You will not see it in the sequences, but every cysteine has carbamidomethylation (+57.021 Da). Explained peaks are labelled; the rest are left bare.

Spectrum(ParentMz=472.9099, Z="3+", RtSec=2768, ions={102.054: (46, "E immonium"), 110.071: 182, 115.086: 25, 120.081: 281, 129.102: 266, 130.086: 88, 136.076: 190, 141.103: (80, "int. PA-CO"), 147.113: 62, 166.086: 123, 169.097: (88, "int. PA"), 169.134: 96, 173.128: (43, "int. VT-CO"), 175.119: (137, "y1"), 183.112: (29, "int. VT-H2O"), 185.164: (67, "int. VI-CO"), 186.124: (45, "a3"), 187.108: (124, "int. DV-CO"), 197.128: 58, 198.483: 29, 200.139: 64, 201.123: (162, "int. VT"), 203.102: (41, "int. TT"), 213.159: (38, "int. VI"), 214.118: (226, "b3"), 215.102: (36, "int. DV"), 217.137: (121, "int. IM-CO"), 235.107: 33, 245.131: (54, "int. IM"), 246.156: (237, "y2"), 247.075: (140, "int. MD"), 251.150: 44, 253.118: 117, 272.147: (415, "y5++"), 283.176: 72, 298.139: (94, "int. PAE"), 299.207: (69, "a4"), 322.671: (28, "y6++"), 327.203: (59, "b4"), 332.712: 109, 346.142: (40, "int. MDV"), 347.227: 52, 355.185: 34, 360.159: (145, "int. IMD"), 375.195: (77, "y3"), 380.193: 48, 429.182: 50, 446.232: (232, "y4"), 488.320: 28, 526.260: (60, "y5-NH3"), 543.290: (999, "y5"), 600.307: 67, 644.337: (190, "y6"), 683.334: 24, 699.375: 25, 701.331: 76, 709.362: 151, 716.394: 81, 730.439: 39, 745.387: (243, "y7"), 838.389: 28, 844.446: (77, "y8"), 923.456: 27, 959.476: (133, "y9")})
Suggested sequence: GGVIMDVTTPAEAR
Certainty: 99%
Elemental formula: C59H101N17O21S; Theoretical neutral mass: 1415.7079 Da; Precursor mass error: +0.0 ppm; Explained intensity: 64%; Cleavages seen: 11 of 13; Order not fixed by the main ion series: G1-V3

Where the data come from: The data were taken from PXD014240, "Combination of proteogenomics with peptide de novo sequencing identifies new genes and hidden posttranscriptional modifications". The sample was obtained from Sordaria macrospora. The sample: strain: R19027 (wild type); genotype: wild type; genome: PRJNA391581; material: mycelium; time: 7 days; medium: BMM liquid medium; method: trypsin digestion, pH 8. Protease used: trypsin.